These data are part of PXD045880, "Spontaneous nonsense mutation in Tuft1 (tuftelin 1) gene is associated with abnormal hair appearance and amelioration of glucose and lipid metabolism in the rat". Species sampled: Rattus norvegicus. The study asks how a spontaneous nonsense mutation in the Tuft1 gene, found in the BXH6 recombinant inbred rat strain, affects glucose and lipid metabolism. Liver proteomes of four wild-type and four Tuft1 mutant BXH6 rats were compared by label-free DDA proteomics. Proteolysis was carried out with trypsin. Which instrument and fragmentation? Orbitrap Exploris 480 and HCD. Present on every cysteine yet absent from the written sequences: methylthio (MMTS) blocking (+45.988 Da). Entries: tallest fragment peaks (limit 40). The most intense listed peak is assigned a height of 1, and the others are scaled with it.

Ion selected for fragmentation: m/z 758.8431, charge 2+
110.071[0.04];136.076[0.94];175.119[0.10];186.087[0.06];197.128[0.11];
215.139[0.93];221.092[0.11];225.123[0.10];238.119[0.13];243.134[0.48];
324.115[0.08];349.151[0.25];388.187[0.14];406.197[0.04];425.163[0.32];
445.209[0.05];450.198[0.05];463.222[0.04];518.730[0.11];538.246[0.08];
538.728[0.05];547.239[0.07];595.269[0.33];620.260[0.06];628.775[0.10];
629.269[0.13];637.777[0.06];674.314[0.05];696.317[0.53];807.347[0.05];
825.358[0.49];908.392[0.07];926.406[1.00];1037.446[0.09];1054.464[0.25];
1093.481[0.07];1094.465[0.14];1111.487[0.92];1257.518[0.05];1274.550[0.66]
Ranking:
  EIYGQTETGITCR	confident
Chemical formula: C62H101N17O23S2; Theoretical neutral mass: 1515.6698 Da; Matched intensity: 96%; Backbone bonds with an ion: 11 of 12; Neutral mass: 1515.672 Da; Order not fixed by the main ion series: E1-I2
Annotated peaks:
110.071[0.04] [none];136.076[0.94] [immonium Y];175.119[0.10] [y1];186.087[0.06] [int(GQ)];197.128[0.11] [none];
215.139[0.93] [a2];221.092[0.11] [int(YG)];225.123[0.10] [b2-H2O];238.119[0.13] [none];243.134[0.48] [b2];
324.115[0.08] [y2];349.151[0.25] [int(YGQ)];388.187[0.14] [b3-H2O];406.197[0.04] [b3];425.163[0.32] [y3];
445.209[0.05] [b4-H2O];450.198[0.05] [int(YGQT)];463.222[0.04] [b4];518.730[0.11] [y9-H2O++];538.246[0.08] [y4];
538.728[0.05] [none];547.239[0.07] [y10-H2O++];595.269[0.33] [y5];620.260[0.06] [none];628.775[0.10] [y11-H2O++];
629.269[0.13] [y11-NH3++];637.777[0.06] [y11++];674.314[0.05] [b6-H2O];696.317[0.53] [y6];807.347[0.05] [y7-H2O];
825.358[0.49] [y7];908.392[0.07] [y8-H2O];926.406[1.00] [y8];1037.446[0.09] [y9-NH3];1054.464[0.25] [y9];
1093.481[0.07] [y10-H2O];1094.465[0.14] [y10-NH3];1111.487[0.92] [y10];1257.518[0.05] [y11-NH3];1274.550[0.66] [y11]